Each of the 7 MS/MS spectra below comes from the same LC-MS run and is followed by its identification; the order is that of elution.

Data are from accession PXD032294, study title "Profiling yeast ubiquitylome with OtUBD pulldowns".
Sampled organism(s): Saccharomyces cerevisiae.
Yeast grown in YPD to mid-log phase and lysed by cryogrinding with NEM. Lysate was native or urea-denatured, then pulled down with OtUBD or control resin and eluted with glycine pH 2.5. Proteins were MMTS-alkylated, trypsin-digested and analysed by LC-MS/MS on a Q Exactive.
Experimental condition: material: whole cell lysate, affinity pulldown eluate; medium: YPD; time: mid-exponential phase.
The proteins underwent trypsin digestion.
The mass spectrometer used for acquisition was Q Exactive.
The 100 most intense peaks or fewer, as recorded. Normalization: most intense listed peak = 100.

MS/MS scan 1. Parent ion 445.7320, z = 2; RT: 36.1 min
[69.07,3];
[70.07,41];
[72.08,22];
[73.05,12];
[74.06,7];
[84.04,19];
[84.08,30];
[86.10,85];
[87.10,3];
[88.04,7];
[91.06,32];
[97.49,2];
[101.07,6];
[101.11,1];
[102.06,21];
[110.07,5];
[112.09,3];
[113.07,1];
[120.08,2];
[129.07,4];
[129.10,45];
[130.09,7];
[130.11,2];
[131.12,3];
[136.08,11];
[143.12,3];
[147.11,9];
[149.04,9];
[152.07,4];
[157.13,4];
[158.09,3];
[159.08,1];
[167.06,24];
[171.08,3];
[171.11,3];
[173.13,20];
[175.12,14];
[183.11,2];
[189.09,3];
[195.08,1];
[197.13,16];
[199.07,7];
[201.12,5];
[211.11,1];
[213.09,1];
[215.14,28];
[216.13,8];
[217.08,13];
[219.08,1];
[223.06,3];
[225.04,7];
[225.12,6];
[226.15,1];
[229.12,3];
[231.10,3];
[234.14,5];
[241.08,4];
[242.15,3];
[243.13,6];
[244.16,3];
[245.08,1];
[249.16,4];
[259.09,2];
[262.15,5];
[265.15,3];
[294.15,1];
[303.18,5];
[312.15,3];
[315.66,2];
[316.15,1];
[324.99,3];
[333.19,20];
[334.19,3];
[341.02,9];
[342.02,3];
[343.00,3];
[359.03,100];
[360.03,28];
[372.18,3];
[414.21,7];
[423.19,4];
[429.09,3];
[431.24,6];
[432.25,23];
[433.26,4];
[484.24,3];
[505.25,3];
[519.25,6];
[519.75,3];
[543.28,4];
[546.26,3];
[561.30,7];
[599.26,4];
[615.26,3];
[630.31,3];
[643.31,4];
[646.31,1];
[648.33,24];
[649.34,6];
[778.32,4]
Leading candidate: ELSEVASR, probability 0.99
Chemical formula: C36H63N11O15 | Precursor mass error: -1.2 ppm | Backbone bonds with an ion: 6 of 7 | Source protein: COPII coat assembly protein SEC16 (SEC16, P48415) | Location: 1381-1388 | Neutral mass: 889.449 Da
Ion assignments:
175.12	y1
262.15	y2
333.19	y3
432.25	y4
561.30	y5
648.33	y6
243.13	b2
158.09	y1-17
543.28	y5-18
315.66	y6-18(2+)
316.15	y6-17(2+)
225.12	b2-18
312.15	b3-18
102.06	a1
215.14	a2
72.08	immonium V
84.04	immonium E-18
86.10	immonium L/I
112.09	immonium R-17
87.10	immonium L/I isotope
334.19	y3 isotope
433.26	y4 isotope
649.34	y6 isotope

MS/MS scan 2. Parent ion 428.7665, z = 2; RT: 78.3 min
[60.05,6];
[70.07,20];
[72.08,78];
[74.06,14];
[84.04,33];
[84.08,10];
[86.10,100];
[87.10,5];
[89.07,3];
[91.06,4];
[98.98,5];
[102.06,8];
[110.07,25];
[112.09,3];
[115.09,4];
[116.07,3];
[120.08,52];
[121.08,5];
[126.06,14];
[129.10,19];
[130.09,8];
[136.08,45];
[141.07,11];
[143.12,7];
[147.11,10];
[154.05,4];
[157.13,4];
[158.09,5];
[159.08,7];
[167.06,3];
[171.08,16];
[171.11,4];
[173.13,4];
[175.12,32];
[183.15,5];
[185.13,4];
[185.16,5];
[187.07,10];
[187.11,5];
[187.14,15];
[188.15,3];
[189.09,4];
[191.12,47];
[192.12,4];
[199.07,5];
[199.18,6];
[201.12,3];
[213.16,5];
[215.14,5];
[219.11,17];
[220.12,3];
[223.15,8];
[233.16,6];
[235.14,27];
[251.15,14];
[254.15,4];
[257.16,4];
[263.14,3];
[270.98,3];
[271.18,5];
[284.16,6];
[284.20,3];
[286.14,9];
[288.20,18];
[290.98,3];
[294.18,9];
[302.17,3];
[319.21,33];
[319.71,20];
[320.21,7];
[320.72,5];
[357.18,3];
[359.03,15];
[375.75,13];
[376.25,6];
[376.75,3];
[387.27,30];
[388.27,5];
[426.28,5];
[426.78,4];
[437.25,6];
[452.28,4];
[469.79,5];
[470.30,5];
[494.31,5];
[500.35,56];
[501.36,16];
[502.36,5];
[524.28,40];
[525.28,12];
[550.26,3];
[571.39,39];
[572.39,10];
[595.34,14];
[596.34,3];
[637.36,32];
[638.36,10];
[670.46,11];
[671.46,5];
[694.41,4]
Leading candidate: ADVALVIR, probability 0.99
Chemical formula: C38H69N11O11 | Precursor mass error: +0.8 ppm | Backbone bonds with an ion: 6 of 7 | Source protein: Phospholipid-transporting ATPase NEO1 (NEO1, P40527) | Location: 863-870 | Neutral mass: 855.518 Da
Ion assignments:
175.12	y1
288.20	y2
387.27	y3
500.35	y4
571.39	y5
670.46	y6
187.07	b2
286.14	b3
357.18	b4
158.09	y1-17
271.18	y2-17
159.08	a2
284.20	int. VAL
72.08	immonium V
86.10	immonium L/I
112.09	immonium R-17
87.10	immonium L/I isotope
388.27	y3 isotope
501.36	y4 isotope
502.36	y4 2nd isotope
572.39	y5 isotope
671.46	y6 isotope

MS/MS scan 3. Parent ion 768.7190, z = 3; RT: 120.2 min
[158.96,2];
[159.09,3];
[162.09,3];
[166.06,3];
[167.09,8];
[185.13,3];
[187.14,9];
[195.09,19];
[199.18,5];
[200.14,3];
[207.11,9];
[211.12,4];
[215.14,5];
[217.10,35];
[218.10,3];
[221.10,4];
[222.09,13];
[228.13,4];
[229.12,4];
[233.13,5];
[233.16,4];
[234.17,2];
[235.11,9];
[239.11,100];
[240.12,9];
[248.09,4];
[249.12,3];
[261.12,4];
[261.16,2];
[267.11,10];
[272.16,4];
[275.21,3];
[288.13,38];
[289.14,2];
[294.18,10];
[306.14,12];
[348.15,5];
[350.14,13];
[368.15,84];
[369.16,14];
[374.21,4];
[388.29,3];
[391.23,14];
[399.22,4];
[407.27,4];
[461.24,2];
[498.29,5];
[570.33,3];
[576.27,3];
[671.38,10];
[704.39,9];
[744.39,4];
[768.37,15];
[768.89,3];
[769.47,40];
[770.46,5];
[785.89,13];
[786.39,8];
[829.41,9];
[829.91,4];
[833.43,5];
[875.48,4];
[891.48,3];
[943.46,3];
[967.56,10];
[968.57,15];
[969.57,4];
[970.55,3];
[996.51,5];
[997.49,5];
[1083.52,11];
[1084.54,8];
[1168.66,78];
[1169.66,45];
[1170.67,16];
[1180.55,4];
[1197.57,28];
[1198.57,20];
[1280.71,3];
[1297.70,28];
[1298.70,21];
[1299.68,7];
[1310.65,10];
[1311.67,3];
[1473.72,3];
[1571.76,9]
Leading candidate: FSAILDSPYINSYESNDIKK, probability 0.99
Chemical formula: C104H158N24O35 | Precursor mass error: +1.3 ppm | Backbone bonds with an ion: 14 of 19 | Source protein: Low affinity K(+) transporter 1 (KCH1, P47114) | Location: 363-382 | Neutral mass: 2303.135 Da
Ion assignments:
275.21	y2
388.29	y3
704.39	y6
833.43	y7
996.51	y8
1083.52	y9
1197.57	y10
1310.65	y11
1473.72	y12
785.89	y13(2+)
829.41	y14(2+)
943.46	y16(2+)
235.11	b2
306.14	b3
1180.55	y10-17
217.10	b2-18
288.13	b3-18
207.11	a2
272.16	int. SAI
348.15	int. SPY
374.21	int. PYI
461.24	int. SPYI
218.10	b2-18 isotope
289.14	b3-18 isotope
786.39	y13(2+) isotope
829.91	y14(2+) isotope
1198.57	y10 isotope

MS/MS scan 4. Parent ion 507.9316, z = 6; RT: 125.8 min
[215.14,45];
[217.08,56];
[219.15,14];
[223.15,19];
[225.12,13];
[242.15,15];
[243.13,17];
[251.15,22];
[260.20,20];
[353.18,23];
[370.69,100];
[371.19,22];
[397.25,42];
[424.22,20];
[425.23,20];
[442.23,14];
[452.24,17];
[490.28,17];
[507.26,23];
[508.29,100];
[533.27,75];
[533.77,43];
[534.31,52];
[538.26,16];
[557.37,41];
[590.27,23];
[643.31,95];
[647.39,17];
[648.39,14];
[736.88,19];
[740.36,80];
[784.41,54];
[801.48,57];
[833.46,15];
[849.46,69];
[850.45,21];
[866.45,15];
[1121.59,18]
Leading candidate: EIQAVKDDPAAHITLEFVSESDIHHLK, probability 0.90
Chemical formula: C135H212N36O44 | Precursor mass error: +0.0 ppm | Backbone bonds with an ion: 10 of 26 | Source protein: Ubiquitin-conjugating enzyme E2 1 (UBC1, P21734) | Location: 10-36 | Neutral mass: 3041.546 Da
Ion assignments:
260.20	y2
397.25	y3
534.31	y4
647.39	y5
849.46	y7
425.23	y7(2+)
533.27	y9(2+)
243.13	b2
442.23	b4
784.41	b7
866.45	b16(2+)
225.12	b2-18
353.18	b3-18
424.22	b4-18
736.88	b14-17(2+)
215.14	a2
217.08	int. SE
223.15	int. HI-28
242.15	int. IQ
251.15	int. HI
490.28	int. PAAHI
648.39	y5 isotope
850.45	y7 isotope

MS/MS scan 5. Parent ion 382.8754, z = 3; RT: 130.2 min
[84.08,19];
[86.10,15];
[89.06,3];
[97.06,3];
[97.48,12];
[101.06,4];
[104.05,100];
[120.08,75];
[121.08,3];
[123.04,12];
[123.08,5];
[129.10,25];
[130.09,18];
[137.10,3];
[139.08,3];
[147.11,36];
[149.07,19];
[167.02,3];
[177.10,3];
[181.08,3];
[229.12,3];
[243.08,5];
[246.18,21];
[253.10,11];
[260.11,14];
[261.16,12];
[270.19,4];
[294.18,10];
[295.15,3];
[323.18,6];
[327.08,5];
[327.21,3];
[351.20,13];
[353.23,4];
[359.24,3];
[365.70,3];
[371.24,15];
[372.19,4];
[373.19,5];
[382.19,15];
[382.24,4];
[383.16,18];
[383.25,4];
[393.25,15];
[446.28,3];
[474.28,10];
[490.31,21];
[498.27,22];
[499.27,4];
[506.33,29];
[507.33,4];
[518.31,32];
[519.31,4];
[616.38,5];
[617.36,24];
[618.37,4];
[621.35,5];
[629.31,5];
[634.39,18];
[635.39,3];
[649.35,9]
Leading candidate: RITFMFGFK, probability 0.99
Chemical formula: C56H83N13O11S | Precursor mass error: -1.0 ppm | Backbone bonds with an ion: 7 of 8 | Source protein: Acetyl-CoA carboxylase (ACC1, Q00955) | Location: 1260-1268 | Neutral mass: 1145.604 Da
Ion assignments:
147.11	y1
294.18	y2
351.20	y3
498.27	y4
629.31	y5
270.19	b2
371.24	b3
518.31	b4
649.35	b5
129.10	y1-18
130.09	y1-17
353.23	b3-18
490.31	a4
621.35	a5
84.08	immonium K-17
86.10	immonium L/I
104.05	immonium M
120.08	immonium F
121.08	immonium F isotope
519.31	b4 isotope

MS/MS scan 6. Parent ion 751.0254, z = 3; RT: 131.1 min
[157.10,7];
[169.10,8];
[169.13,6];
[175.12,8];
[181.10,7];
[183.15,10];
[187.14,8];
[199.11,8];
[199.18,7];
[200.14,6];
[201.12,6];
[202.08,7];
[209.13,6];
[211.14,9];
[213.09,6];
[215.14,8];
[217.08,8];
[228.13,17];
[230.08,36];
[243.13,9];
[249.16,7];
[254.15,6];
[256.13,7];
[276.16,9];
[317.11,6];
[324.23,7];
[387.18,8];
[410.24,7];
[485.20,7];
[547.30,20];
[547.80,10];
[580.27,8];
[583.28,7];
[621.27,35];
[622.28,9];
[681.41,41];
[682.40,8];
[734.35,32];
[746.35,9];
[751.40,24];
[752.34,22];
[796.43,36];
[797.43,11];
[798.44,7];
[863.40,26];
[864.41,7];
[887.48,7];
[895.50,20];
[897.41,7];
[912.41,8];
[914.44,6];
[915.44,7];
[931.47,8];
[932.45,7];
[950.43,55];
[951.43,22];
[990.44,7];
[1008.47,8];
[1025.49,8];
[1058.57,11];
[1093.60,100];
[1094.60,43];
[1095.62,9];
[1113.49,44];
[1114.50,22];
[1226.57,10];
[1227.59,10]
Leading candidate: NDSPAIQEGLLYSELSEEEK, probability 0.99
Chemical formula: C96H151N23O39 | Precursor mass error: +0.2 ppm | Backbone bonds with an ion: 11 of 19 | Source protein: S-methylmethionine permease 1 (MMP1, Q12372) | Location: 40-59 | Neutral mass: 2250.054 Da
Ion assignments:
276.16	y2
621.27	y5
734.35	y6
863.40	y7
950.43	y8
1113.49	y9
1226.57	y10
230.08	b2
317.11	b3
485.20	b5
912.41	b9
1025.49	b10
387.18	y3-18
580.27	b6-18
1008.47	b10-17
202.08	a2
256.13	int. SPA
410.24	int. PAIQ
622.28	y5 isotope
951.43	y8 isotope
1114.50	y9 isotope

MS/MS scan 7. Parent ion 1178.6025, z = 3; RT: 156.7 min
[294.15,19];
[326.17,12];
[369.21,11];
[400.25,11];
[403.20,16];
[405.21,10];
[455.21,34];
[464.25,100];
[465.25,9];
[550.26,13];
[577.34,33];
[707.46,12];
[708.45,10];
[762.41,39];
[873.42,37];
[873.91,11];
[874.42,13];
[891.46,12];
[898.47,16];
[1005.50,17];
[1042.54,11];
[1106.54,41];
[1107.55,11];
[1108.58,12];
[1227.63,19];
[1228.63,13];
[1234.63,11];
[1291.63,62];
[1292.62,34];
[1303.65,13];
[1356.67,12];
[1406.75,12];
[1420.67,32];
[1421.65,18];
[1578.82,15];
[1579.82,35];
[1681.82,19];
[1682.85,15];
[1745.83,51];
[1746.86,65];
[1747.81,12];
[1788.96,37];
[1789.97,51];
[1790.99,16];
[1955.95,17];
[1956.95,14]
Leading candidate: GFLSYLSWQKPVTAPLPDIEGQTNEGQIGLM[Oxidation]K, probability 0.90
Chemical formula: C160H249N39O49S | Precursor mass error: -1.6 ppm | Backbone bonds with an ion: 14 of 31 | Source protein: Mitofusin FZO1 (FZO1, P38297) | Location: 649-680 | Neutral mass: 3532.786 Da
Ion assignments:
294.15	y2
464.25	y4
577.34	y5
762.41	y7
891.46	y8
1005.50	y9
1106.54	y10
1234.63	y11
1291.63	y12
1420.67	y13
1745.83	y16
873.42	y16(2+)
1955.95	y18
405.21	b4
1406.75	b12
1578.82	b14
1788.96	b16
400.25	y4-64
1227.63	y12-64
1356.67	y13-64
550.26	b5-18
326.17	int. LPD
369.21	int. PVTA
455.21	int. PDIE
465.25	y4 isotope
1107.55	y10 isotope
1228.63	y12-64 isotope
1292.62	y12 isotope
1789.97	b16 isotope
1956.95	y18 isotope